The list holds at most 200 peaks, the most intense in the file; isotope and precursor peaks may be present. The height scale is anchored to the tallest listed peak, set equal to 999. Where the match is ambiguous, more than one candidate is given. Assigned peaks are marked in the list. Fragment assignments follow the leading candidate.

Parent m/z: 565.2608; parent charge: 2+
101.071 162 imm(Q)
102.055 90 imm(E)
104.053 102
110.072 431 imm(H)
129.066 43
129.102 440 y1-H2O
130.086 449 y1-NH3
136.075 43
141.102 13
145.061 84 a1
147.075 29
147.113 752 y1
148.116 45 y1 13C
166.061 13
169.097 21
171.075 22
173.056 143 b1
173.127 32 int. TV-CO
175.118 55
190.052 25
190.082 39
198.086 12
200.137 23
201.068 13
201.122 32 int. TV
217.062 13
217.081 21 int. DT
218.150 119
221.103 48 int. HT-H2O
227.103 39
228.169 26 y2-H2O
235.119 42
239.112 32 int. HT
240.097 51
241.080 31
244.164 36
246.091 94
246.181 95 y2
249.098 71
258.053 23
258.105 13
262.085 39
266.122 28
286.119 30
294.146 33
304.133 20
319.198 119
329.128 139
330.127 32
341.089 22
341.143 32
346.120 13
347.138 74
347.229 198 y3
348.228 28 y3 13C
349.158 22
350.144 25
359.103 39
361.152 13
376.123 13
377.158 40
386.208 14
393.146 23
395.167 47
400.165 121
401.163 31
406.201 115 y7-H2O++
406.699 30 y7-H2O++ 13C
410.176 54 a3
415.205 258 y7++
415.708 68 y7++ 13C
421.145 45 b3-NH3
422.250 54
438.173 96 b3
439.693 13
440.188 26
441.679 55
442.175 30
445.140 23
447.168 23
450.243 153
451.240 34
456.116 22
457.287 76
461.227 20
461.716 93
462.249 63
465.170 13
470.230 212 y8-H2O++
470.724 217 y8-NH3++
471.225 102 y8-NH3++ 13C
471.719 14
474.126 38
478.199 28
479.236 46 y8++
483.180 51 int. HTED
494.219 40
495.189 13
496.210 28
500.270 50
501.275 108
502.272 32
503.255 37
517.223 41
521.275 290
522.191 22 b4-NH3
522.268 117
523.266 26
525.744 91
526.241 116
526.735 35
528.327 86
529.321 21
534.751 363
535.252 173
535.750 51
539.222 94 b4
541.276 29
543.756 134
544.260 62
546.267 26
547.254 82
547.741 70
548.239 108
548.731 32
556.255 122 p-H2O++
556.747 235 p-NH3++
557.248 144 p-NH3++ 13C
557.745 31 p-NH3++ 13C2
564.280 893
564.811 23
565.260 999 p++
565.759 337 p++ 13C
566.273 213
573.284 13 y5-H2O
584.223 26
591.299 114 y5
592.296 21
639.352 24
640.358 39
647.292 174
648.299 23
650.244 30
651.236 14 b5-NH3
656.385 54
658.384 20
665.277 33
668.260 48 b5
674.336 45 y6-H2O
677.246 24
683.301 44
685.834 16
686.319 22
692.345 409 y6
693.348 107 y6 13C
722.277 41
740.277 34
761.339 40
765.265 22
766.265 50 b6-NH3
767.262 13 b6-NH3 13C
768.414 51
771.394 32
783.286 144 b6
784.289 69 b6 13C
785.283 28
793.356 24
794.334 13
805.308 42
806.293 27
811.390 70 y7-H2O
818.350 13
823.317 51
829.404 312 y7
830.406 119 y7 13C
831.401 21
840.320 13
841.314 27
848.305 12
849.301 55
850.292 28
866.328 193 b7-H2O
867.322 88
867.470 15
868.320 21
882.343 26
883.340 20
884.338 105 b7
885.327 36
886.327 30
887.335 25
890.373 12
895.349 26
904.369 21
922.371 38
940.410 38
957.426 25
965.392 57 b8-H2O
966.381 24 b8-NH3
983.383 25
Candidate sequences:
1) [+43.0058]-EQHTEDTVK	near certain
Modifications: carbamylation on the N-terminus; Chemical formula: C45H72N14O20; Error: +2.0 ppm; Intensity explained: 52%; Order not shown by the fragments: none

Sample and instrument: organism=Homo sapiens. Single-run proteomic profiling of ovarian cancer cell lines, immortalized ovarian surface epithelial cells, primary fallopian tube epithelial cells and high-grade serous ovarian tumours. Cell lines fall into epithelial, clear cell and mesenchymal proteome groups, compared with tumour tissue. Experimental condition: material: cell line; strain: SNU119. Enzyme: trypsin. MS2 fragmentation method: HCD.